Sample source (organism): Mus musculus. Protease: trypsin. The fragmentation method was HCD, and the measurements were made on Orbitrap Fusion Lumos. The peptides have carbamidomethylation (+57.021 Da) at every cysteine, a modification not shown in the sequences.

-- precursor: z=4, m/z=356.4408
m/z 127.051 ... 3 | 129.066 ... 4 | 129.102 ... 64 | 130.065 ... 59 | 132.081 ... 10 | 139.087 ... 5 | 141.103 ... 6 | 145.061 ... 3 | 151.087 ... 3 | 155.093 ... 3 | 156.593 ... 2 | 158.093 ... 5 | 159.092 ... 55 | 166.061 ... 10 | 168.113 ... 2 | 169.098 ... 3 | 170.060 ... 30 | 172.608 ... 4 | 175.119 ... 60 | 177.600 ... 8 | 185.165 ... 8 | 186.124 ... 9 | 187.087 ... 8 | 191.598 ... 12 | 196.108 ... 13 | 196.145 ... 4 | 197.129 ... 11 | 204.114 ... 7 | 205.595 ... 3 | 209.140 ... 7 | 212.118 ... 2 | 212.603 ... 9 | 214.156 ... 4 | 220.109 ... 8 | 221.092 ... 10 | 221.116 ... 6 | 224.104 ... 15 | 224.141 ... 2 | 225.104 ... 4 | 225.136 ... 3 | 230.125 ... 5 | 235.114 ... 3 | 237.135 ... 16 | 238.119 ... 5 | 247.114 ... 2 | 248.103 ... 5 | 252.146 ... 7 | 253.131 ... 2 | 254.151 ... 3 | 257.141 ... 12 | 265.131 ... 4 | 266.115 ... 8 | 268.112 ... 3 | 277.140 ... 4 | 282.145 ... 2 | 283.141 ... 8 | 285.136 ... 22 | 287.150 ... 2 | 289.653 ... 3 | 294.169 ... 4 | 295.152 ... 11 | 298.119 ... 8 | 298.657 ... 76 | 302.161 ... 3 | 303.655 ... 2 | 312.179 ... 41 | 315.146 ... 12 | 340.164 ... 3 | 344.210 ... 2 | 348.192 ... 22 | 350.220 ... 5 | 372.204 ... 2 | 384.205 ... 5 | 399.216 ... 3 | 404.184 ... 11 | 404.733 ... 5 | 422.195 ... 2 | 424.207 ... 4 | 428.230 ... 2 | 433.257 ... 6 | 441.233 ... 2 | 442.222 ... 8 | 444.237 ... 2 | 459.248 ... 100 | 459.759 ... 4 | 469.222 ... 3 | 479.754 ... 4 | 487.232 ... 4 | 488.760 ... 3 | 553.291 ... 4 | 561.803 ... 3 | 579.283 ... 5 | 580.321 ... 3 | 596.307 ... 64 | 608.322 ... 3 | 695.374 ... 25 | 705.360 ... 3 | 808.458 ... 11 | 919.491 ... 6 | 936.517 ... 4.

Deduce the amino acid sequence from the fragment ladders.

The neutral mass is 1421.734 Da for the 4+ precursor at m/z 356.4408.

For the y series, read from the C-terminus and start from water plus a proton (19.018):
y1 175.119: +156.101 = R
y2 312.179: +137.060 = H
y3 459.248: +147.069 = F
y4 596.307: +137.059 = H
y5 695.374: +99.067 = V
y6 808.458: +113.084 = L/I
y7 936.517: +128.059 = Q
From the end of the y ladder to the whole peptide (MH+): 486.22 = an unread stretch

Combined: [gap 486.22]QLVHFHR. These steps give only the mass of each gap. Each L may be isoleucine.

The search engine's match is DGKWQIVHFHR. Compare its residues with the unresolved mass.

486.22: DGKW, 486.223 by calculation
The peptide's calculated mass is 1421.732 Da.

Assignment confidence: 99%
Peak annotations: y1 (175.119); y2 (312.179); y2²⁺ (156.593); y3 (459.248); y3²⁺ (230.125); y4 (596.307); y4²⁺ (298.657); y5 (695.374); y5²⁺ (348.192); y6 (808.458); y6²⁺ (404.733); y7 (936.517); y8²⁺ (561.803); b4 (487.232); y1-NH3 (158.093); y2-H2O (294.169); y2-NH3 (295.152); y3-NH3 (442.222); y4-NH3 (579.283); y7-NH3 (919.491); y8-NH3²⁺ (553.291); b3-H2O (283.141); b4-H2O (469.222); b4-H2O²⁺ (235.114); a2 (145.061); int GK (186.124); int VH-CO (209.140); int VH (237.135); int HF-CO (257.141); int HF (285.136); int WQ-CO (287.150); int WQ (315.146); int IVH (350.220); int GKW (372.204); int VHF (384.205); int HFH (422.195); int WQI (428.230); imm(W) (159.092)